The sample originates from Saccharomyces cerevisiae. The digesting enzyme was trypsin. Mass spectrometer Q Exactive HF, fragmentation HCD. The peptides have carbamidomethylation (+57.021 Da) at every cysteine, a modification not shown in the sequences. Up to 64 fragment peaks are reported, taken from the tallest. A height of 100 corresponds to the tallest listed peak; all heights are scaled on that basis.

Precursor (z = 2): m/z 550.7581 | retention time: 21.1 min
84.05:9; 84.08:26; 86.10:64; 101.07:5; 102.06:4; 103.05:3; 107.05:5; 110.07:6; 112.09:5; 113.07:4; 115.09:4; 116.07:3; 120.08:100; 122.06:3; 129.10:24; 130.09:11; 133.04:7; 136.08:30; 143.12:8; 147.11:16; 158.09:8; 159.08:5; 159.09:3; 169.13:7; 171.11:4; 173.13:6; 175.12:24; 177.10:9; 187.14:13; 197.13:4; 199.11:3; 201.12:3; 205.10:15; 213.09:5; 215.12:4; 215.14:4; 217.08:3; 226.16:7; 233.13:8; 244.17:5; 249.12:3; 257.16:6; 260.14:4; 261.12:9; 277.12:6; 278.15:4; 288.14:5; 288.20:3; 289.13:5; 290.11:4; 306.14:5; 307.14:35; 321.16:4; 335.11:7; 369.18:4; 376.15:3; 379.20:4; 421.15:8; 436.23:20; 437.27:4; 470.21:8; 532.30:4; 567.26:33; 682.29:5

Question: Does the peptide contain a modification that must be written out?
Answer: No reportable modification.

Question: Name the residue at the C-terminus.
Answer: Lysine, i.e. K.

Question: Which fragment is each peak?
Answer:
* 147.11 = y1
* 307.14 = y2
* 470.21 = y3
* 567.26 = y4
* 682.29 = y5
* 205.10 = b2
* 306.14 = b3
* 129.10 = y1-H2O
* 130.09 = y1-NH3
* 289.13 = y2-H2O
* 290.11 = y2-NH3
* 288.14 = b3-H2O
* 177.10 = a2
* 278.15 = a3
* 159.08 = int(GT)
* 187.14 = int(TI-CO)
* 197.13 = int(TI-H2O)
* 213.09 = int(DP)
* 215.14 = int(TI)
* 233.13 = int(PY-CO)
* 261.12 = int(PY)
* 376.15 = int(DPY)
* 421.15 = int(PYC)
* 84.08 = Imm-K-NH3
* 86.10 = Imm-L/I
* 120.08 = Imm-F
* 133.04 = Imm-C(cam)
* 136.08 = Imm-Y

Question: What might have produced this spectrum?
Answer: FGTIDPYCK 0.99

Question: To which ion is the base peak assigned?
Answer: m/z 120.08 is labelled Imm-F, which refers to the immonium ion of phenylalanine.

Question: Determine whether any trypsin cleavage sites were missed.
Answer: None.

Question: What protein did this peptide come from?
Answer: Tricalbin-1 (TCB1, Q12466), residues 676 to 684.

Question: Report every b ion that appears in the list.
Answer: b2 and b3.